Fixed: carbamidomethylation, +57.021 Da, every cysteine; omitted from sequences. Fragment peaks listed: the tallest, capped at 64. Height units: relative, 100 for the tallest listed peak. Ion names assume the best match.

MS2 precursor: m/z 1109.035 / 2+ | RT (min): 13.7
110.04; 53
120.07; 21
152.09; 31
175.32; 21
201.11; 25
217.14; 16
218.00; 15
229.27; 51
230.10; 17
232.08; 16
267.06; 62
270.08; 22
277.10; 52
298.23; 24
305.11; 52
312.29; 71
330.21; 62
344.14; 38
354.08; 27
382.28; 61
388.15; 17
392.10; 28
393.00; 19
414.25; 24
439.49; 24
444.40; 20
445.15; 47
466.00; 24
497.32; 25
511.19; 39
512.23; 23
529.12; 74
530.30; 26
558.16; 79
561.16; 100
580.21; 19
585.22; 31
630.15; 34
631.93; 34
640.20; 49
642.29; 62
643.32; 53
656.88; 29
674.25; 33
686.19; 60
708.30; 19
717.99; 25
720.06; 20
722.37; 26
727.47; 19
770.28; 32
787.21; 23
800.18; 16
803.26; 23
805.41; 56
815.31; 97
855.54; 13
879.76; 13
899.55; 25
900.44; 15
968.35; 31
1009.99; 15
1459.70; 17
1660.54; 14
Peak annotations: 110.04 = imm H | 232.08 = y2 | 330.21 = b3 | 392.10 = y3 | 511.19 = y4-H2O | 529.12 = y4 | 530.30 = y4 isotope | 558.16 = b5 | 630.15 = y10^2 | 642.29 = y5 | 770.28 = y6 | 1459.70 = y12
First choice: LTDLDLSSLCSLEQLHCGR (prob. 99%)
Theoretical neutral mass: 2216.0566 Da; Explained intensity: 24%

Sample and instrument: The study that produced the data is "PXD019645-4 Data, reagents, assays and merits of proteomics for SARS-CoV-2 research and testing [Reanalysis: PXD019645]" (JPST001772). Digest: trypsin. The instrument in this experiment was Orbitrap Fusion Lumos. The fragment scans are low resolution (about ±0.5 m/z).